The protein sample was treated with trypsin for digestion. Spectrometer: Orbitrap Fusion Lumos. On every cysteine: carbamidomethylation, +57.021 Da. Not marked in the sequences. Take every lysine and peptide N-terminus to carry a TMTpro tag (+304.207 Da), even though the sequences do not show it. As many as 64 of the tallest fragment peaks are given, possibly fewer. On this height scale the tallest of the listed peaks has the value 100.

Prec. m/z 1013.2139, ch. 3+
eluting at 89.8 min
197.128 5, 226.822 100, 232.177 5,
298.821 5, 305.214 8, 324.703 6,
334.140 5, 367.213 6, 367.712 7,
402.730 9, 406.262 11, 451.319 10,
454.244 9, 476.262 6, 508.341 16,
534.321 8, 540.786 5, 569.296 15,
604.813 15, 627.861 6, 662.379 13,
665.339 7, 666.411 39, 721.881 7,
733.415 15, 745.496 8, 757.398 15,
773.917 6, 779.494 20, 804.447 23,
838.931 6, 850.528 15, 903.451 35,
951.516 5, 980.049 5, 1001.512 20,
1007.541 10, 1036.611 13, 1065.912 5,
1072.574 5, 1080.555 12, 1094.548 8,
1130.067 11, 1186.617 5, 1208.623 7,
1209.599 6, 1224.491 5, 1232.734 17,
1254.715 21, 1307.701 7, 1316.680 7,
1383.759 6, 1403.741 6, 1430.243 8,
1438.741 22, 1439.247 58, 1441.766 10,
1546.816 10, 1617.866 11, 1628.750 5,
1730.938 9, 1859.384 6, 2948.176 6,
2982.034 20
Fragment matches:
y1 451.319
y2 508.341
y4 666.411
y5 779.494
y6 850.528
y7 1036.611
y9 1232.734
y10 1383.759
y11 1546.816
y11++ 773.917
y12 1617.866
y13 1730.938
y23++ 1316.680
b1 406.262
b2 534.321
b4 662.379
b5 733.415
b6 804.447
b7 951.516
b8 1080.555
b10 1208.623
b11 1307.701
y4-H2O++ 324.703
b12-NH3 1403.741
precursor-NH3+++ 1007.541
internal FEG 334.140
internal PVWA 454.244
intact tag 305.214
Peptide matches:
* TQGAAAFEGAVIAYEPVWAIGTGK with a sodium ion in place of a proton (+21.982 Da) (unlocalised) (confidence 0.90)